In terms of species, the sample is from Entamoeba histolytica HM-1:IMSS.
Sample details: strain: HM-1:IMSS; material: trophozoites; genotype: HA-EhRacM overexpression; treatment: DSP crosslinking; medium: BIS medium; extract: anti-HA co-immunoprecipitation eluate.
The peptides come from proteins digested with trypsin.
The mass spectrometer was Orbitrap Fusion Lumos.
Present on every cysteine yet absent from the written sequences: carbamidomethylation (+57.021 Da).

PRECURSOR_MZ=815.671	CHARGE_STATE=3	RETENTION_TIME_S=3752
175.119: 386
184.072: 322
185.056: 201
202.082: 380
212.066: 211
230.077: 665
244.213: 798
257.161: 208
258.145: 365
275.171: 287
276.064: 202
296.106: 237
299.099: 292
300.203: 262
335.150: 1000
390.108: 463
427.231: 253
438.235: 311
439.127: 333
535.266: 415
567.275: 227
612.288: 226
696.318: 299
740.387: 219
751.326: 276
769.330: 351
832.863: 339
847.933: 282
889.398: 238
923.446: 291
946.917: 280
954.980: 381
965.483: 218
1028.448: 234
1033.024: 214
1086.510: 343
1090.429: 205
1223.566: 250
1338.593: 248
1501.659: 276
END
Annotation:
y2 +QK 275.171
y3 +Y 438.235
y4 +E 567.275
y5 +E 696.318
y7 +NI 923.446
y8 +Y 1086.510
y9 +H 1223.566
y9++ 612.288
y10 +D 1338.593
y11 +Y 1501.659
y11++ 751.326
y12++ +Y 832.863
y13++ +L 889.398
y14++ +D 946.917
y15++ +Y 1028.448
b2 +ND 230.077
b3 +C 390.108
y2-H2O 257.161
y2-NH3 258.145
b2-H2O 212.066
a2 202.082
int DC 276.064
int DCY 439.127
Candidates, best first:
* NDCYDLYYDHYNIEEYQK (0.99)
Elemental formula: C109H145N25O38S | Theoretical neutral mass: 2443.9903 Da | Explained intensity: 54% | Bonds covered: 14 of 17